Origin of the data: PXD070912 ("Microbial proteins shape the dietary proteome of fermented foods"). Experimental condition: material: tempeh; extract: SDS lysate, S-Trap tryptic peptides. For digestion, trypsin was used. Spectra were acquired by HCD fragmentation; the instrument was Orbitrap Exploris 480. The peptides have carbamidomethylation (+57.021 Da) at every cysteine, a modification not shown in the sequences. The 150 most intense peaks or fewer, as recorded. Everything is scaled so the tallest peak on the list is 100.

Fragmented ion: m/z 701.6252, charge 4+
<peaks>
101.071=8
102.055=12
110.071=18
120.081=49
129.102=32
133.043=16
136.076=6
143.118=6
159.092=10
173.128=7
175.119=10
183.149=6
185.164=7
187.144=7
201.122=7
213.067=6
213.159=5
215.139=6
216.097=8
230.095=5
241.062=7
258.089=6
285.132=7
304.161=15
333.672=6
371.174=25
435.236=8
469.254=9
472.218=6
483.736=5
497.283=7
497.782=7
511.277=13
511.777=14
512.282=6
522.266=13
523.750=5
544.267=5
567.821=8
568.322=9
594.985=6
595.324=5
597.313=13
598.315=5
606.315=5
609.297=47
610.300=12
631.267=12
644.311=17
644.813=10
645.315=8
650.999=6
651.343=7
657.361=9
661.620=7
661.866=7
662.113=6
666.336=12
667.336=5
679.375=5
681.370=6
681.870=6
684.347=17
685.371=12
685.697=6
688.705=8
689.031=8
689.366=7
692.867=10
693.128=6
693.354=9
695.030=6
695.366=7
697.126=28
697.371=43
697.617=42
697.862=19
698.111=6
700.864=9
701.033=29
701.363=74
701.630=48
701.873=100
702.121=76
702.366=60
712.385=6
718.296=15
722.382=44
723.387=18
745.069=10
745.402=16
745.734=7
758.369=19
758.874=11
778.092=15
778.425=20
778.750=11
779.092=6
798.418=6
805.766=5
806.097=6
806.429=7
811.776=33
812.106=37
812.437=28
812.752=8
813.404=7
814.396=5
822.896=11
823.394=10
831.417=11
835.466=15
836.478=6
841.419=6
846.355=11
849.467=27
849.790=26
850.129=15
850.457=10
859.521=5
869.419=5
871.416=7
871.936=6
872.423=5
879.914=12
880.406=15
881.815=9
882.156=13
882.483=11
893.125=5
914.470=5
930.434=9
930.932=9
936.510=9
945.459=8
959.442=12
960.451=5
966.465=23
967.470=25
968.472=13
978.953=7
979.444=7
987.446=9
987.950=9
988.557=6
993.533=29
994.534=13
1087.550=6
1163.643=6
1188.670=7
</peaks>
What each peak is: 101.071 (immonium Q), 102.055 (immonium E), 133.043 (a1), 136.076 (immonium Y), 175.119 (y1), 230.095 (a2), 258.089 (b2), 371.174 (b3), 435.236 (y3), 472.218 (b4), 522.266 (y4), 609.297 (y5), 610.300 (y5 isotope), 661.620 (y24++++), 661.866 (y24++++ isotope), 662.113 (y24++++ 2nd isotope), 697.126 (precursor-H2O++++), 697.371 (precursor-NH3++++), 697.617 (precursor-NH3++++ isotope), 722.382 (y6), 723.387 (y6 isotope), 745.069 (y20+++), 745.402 (y20+++ isotope), 745.734 (y20+++ 2nd isotope), 778.092 (y21+++), 778.425 (y21+++ isotope), 798.418 (b7), 811.776 (y22+++), 812.106 (y22+++ isotope), 812.437 (y22+++ 2nd isotope), 835.466 (y7), 849.467 (y23+++), 881.815 (y24+++), 882.156 (y24+++ isotope), 882.483 (y24+++ 2nd isotope), 936.510 (y8), 993.533 (y9), 994.534 (y9 isotope), 1163.643 (y11)
Peptide call: CPLTVVQSRNELDKGIGTIISSPYR [very strong, 99%]
Mods: only the fixed ones
Chemical formula: C121H203N35O39S
Explained intensity: 33%
Cleavages seen: 15 of 24
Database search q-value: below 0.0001
Precursor neutral mass: 2802.472 Da
Another precursor seems to contribute: HFLAQSFNTNEDIAEKLQSPDDER, charge 4, m/z 701.83; its peaks: 285.132 (b2), 304.161 (y2), 469.254 (b4), 597.313 (b5), 631.267 (y5), 684.347 (b6), 718.296 (y6), 831.417 (b7), 846.355 (y7), 945.459 (b8), 959.442 (y8)